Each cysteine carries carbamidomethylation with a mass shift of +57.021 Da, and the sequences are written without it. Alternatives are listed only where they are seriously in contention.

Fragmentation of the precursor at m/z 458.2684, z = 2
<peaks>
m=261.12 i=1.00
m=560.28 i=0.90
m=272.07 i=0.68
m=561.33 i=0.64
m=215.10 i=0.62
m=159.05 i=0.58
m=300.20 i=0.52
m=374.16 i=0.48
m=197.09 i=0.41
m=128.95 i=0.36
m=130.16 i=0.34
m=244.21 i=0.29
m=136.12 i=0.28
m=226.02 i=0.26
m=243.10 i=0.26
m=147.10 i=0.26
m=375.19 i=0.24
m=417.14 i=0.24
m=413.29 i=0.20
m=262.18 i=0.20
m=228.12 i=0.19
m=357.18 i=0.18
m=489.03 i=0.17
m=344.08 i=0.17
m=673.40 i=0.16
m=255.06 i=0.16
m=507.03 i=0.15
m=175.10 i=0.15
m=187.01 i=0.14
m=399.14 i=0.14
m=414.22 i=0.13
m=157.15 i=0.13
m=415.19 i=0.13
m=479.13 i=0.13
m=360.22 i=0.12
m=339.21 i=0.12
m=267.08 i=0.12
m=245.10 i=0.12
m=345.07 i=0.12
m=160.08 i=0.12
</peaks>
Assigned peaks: y1 at 147.10, imm. W at 159.05, a2 at 215.10, b2 at 243.10, y2 at 261.12, y3-NH3 at 357.18, y3 at 374.16, y4 at 560.28, y5 at 673.40
Best hit: ELIWLNK
Probability correct: 0.99
Molecular formula: C44H70N10O11
Mass error: -0.3 ppm
Intensity explained: 38%
Bond coverage: 5 of 6
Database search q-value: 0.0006
From protein: DUF177 domain-containing protein (Tery_4712, Q10VP9)
Species: Trichodesmium erythraeum
Order taken from the database: E1-L2

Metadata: Taxon: Trichodesmium erythraeum IMS101. Sample details: strain: IMS101. Enzyme used for proteolysis: trypsin. Run on Orbitrap Fusion. Fragment masses are of low resolution, good to about 0.5 m/z.